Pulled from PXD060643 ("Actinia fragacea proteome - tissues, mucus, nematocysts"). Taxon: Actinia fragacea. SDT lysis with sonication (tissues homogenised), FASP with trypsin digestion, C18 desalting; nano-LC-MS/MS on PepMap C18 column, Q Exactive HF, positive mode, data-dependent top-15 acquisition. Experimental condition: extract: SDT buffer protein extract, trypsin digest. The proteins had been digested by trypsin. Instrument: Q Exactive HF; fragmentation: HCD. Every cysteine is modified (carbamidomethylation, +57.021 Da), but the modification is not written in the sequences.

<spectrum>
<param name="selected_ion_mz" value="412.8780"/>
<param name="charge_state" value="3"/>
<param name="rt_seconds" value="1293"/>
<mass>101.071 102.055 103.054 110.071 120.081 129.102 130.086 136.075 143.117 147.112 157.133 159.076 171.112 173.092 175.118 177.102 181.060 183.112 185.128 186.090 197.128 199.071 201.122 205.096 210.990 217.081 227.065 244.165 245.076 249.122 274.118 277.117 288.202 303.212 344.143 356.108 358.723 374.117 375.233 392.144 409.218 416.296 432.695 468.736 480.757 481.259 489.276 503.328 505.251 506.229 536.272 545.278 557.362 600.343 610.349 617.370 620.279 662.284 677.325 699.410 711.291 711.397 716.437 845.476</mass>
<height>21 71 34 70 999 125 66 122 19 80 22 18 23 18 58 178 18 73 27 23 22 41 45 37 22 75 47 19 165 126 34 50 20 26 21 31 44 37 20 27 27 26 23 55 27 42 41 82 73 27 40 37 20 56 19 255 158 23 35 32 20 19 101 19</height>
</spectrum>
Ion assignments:
  147.112 y(1) +K
  303.212 y(2) +R
  416.296 y(3) +L
  503.328 y(4) +S
  617.370 y(5) +N
  716.437 y(6) +V
  358.723 y(6)^2+
  845.476 y(7) +E
  480.757 y(8)^2+ +D
  545.278 y(9)^2+ +E
  277.117 b(2) +FE
  392.144 b(3) +D
  129.102 y(1)-H2O
  130.086 y(1)-NH3
  600.343 y(5)-NH3
  699.410 y(6)-NH3
  536.272 y(9)-H2O^2+
  249.122 a(2)
  183.112 internal-SL-H2O
  201.122 internal-SL
  217.081 internal-ED-CO
  227.065 internal-ED-H2O
  245.076 internal-ED
  344.143 internal-DEV
  356.108 internal-EDE-H2O
  374.117 internal-EDE
  102.055 imm(E)
  120.081 imm(F)
Peptide candidates:
#1 FEDEVNSLRK 0.99
PTMs: none
Molecular formula: C53H85N15O19
Calculated mass: 1235.6146 Da
Error: -2.0 ppm
Share of listed intensity explained: 66%
Backbone bonds with an ion: 9 of 9
Termini: one end was not made by the enzyme
Residues the ladder does not order: none